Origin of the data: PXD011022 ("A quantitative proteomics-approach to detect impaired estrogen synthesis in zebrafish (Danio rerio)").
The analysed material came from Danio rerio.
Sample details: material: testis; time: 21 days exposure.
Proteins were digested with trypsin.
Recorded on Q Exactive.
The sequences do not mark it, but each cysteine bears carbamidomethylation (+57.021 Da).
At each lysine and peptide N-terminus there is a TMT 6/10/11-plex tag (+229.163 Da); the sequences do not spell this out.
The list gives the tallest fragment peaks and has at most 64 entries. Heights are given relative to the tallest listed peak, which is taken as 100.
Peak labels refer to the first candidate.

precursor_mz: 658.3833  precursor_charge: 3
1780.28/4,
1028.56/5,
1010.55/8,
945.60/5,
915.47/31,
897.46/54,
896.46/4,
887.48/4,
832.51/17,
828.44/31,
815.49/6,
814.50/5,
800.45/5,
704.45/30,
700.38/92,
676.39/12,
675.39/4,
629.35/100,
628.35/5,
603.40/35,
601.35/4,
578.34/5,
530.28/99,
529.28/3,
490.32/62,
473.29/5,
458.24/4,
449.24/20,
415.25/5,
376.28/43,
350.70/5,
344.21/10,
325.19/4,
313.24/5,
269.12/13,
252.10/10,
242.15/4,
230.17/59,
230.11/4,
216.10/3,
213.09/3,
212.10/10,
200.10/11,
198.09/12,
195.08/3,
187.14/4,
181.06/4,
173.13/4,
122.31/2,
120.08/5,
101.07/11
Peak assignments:
m/z 101.07: immonium Q
m/z 198.09: int. QS-18
m/z 200.10: int. AQ
m/z 212.10: int. QT-18
m/z 216.10: int. QS
m/z 230.11: int. QT
m/z 230.17: tag ion
m/z 242.15: int. LQ
m/z 344.21: b1
m/z 376.28: y1
m/z 415.25: b2
m/z 490.32: y2
m/z 530.28: b3
m/z 601.35: a4
m/z 603.40: y3
m/z 629.35: b4
m/z 700.38: b5
m/z 704.45: y4
m/z 800.45: a6
m/z 814.50: y5-18
m/z 828.44: b6
m/z 832.51: y5
m/z 887.48: a7
m/z 897.46: b7-18
m/z 915.47: b7
m/z 945.60: y6
m/z 1010.55: b8-18
m/z 1028.56: b8
Best hit: NADVAQSLLQTLNK
Estimated confidence: 99%
Modifications: only the fixed ones | Theoretical neutral mass: 1972.1359 Da | Mass error: -4.0 ppm | Matched intensity: 85% | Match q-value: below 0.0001 | Precursor neutral mass: 1972.128 Da | Stretches of unproven order: none